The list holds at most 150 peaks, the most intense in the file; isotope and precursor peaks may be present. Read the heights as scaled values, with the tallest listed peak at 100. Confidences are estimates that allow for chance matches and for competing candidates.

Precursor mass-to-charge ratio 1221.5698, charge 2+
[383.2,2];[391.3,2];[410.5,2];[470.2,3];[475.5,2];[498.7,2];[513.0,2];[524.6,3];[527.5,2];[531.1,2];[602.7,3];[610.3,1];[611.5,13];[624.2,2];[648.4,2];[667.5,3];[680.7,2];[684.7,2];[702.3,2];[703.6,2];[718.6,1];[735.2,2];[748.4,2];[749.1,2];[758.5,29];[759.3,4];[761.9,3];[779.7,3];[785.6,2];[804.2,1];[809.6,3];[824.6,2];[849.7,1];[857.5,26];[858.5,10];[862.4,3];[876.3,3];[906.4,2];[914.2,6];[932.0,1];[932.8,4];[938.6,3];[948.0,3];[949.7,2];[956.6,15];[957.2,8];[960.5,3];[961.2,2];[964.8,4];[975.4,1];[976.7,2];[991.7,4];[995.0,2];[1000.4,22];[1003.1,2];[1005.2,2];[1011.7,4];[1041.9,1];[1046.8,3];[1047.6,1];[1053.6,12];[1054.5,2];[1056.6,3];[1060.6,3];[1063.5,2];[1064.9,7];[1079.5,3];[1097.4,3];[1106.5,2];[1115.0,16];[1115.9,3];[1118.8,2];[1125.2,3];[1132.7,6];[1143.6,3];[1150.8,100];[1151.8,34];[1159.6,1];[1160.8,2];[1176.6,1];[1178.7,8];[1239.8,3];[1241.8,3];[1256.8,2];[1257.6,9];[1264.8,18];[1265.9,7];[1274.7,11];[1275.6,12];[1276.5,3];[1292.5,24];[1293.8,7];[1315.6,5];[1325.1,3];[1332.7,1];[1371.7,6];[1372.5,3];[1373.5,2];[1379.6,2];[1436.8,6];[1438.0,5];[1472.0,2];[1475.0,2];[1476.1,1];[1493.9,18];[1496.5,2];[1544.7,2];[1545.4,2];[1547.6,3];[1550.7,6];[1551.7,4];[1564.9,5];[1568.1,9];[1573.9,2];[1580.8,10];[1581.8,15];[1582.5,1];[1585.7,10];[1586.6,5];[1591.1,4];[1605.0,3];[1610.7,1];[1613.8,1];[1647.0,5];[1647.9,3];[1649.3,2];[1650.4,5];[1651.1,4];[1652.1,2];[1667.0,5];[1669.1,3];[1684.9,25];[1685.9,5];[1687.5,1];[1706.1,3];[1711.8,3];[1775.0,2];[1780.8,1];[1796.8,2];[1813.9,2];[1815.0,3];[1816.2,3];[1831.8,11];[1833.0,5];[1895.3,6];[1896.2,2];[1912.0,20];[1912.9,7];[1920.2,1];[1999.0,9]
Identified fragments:
611.5,y(5)
758.5,y(6) +F
857.5,y(7) +V
956.6,y(8) +V
1053.6,y(9) +P
1150.8,y(10) +P
1264.8,y(11) +N
1436.8,y(13) +GD
1493.9,y(14) +G
1580.8,y(15) +S
1912.0,y(18) +PSF
1999.0,y(19) +S
1000.4,y(19)²⁺
1115.0,y(21)²⁺ +TE
862.4,b(8)
1178.7,b(12)
1292.5,b(13) +N
1585.7,b(16) +PPV
1684.9,b(17) +V
1831.8,b(18) +F
938.6,y(8)-H2O
1132.7,y(10)-H2O
1274.7,b(13)-H2O
1275.6,b(13)-NH3
1371.7,b(14)-H2O
1667.0,b(17)-H2O
759.3,y(6)+i
858.5,y(7)+i
1054.5,y(9)+i
1151.8,y(10)+i
1265.9,y(11)+i
1276.5,b(13)-NH3+i
1438.0,y(13)+i
1586.6,b(16)+i
1685.9,b(17)+i
1912.9,y(18)+i
Possible peptides:
- NVTESPSFSGGDNPPVVFSSDFR: 99%
Elemental formula: C107H156N28O38
Precursor error: +4.7 ppm
Matched intensity: 62%
From protein: Myelin associated glycoprotein (MAG, A0AAA9TU91)
Location: 541-563
Taxon: Bos taurus

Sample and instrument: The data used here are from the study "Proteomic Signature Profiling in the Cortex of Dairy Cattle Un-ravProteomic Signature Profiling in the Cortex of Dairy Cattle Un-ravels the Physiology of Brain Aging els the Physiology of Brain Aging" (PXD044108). The sample is from Bos taurus. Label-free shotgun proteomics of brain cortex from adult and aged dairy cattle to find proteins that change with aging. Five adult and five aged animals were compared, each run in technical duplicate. The sample: material: brain cortex; health: healthy; treatment: adult (7-12 years). Digest: trypsin. Fragmentation was carried out by CID, with LTQ Orbitrap as the instrument. The fragment scans are low resolution (about ±0.5 m/z).